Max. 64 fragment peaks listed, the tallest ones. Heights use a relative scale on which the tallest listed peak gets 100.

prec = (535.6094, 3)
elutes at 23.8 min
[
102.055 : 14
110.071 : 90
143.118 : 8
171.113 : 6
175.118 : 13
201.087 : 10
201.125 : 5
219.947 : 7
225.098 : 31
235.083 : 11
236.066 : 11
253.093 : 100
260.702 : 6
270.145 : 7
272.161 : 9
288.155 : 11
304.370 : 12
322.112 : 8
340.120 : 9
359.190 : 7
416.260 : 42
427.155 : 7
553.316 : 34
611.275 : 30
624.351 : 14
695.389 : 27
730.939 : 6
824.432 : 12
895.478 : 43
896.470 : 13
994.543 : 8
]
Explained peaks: y1 (175.118); y4 (416.260); y5 (553.316); y6 (624.351); y7 (695.389); y8 (824.432); y9 (895.478); y10 (994.543); b2 (253.093); b3 (340.120); b4 (427.155); b6 (611.275); b2-H2O (235.083); b3-H2O (322.112); a2 (225.098); internal-AV-CO (143.118); internal-AV (171.113); internal-AE (201.087); internal-SSI-H2O (270.145); internal-SIA (272.161); internal-SSI (288.155); internal-SSIA (359.190); E immonium (102.055); H immonium (110.071)
Peptide matches:
#1 DHSSIAVAEAAHGLAR [very strong]
Modified residues: none
Calculated mass: 1603.8067 Da
Error: -0.2 ppm
Backbone bonds with an ion: 11 of 15
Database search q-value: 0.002
Observed mass: 1603.806 Da
Order taken from the database: D1-H2, I5-A6, G13-A15

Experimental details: The sample was taken from Prorocentrum donghaiense. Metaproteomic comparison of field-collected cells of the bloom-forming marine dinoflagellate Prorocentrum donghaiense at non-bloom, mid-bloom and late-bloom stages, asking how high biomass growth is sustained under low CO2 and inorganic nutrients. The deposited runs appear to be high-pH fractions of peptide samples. Sample details: material: cells (field phytoplankton); setting: coastal sea, dinoflagellate bloom area; extract: tryptic peptides, high-pH reversed-phase fraction. Digestion protease: trypsin. Instrument: Q Exactive HF, HCD.